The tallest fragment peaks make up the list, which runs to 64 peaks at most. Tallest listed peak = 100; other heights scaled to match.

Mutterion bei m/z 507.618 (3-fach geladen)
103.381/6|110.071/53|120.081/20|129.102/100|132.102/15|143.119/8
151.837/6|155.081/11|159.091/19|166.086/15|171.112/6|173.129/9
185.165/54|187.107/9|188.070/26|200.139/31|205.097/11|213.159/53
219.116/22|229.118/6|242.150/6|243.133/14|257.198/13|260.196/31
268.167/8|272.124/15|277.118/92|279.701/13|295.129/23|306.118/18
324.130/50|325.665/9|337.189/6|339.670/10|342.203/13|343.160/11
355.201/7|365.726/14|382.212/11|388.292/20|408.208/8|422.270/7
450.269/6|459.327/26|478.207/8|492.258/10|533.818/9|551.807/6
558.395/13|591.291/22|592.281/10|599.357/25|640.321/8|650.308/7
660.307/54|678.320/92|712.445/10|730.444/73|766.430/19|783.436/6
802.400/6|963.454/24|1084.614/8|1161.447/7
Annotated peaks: 678.32 [b7] | 730.44 [y7] | 660.31 [b7-H2O] | 110.07 [immonium H] | 324.13 [b3] | 200.14 [int. AK] | 260.20 [y2] | 459.33 [y4] | 599.36 [y12^2] | 963.45 [b10] | 591.29 [b6] | 388.29 [y3] | 306.12 [b3-H2O] | 132.10 [y1] | 272.12 [int. GDV] | 365.73 [y7^2] | 558.40 [y5] | 257.20 [int. KK] | 279.70 [y5^2] | 155.08 [int. PG] | 343.16 [int. GDVA] | 712.45 [y7-H2O] | 339.67 [b7^2] | 268.17 [int. PGL] | 478.21 [b5] | 143.12 [int. GL-CO] | 422.27 [y8^2] | 171.11 [int. GL]
Likeliest peptide: GEHPGLSIGDVAKKL
Certainty: near certain
Competing matches: none
Intensity explained: 51%; Backbone bonds with an ion: 10 of 14; Order not fixed by the main ion series: G1-H3, P4-G5, G9-D10

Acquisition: Source organism: Homo sapiens. Peptide fragmentation: HCD.